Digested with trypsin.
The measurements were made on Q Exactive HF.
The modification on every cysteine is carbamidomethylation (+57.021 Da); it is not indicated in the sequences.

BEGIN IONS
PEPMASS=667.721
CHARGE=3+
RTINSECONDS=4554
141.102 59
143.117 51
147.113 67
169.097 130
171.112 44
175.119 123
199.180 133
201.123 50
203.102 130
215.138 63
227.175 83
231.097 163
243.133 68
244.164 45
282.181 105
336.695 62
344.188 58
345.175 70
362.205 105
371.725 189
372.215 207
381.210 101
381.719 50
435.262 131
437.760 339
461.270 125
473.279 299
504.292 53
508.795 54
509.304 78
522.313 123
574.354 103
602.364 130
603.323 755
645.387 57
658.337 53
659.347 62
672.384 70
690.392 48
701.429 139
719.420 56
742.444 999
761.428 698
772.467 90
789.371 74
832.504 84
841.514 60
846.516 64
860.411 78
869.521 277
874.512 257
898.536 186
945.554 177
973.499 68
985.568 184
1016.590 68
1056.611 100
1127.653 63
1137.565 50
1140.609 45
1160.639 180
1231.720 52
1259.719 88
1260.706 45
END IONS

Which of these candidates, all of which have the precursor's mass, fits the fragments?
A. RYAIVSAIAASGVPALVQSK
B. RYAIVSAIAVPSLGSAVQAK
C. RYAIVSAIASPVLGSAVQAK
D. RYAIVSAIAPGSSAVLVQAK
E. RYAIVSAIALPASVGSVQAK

Answer: A
Tally of matched b and y ions: 23 for A, 10 for B, 10 for C, 10 for D and 10 for E.

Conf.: 99%
Ion assignments: 742.444 y7, 761.428 b7, 437.760 b8^2, 473.279 b9^2, 874.512 b8, 372.215 b7-18^2, 371.725 y7^2, 898.536 y9, 985.568 y10, 1160.639 b12, 945.554 b9, 169.097 internal-PA, 461.270 y4, 282.181 internal-PAL, 362.205 y3, 574.354 y5, 1056.611 y11, 1259.719 b13, 509.304 internal-PALVQ, 672.384 b6-18, 345.175 y3-17, 1016.590 b10, 147.113 y1, 846.516 a8, 1127.653 y12, 336.695 b6-18^2, 841.514 y8, 141.102 internal-PA-28, 344.188 y3-18, 645.387 y6, 508.795 b10^2, 504.292 b4, 1231.720 a13, 690.392 b6
Likely co-fragmented peptide: LLIGQHGILSTPAVSNIIR [z=3] - 175.119 y1, 227.175 b2, 602.364 y5, 701.429 y6, 719.420 b7, 772.467 y7, 832.504 b8, 869.521 y8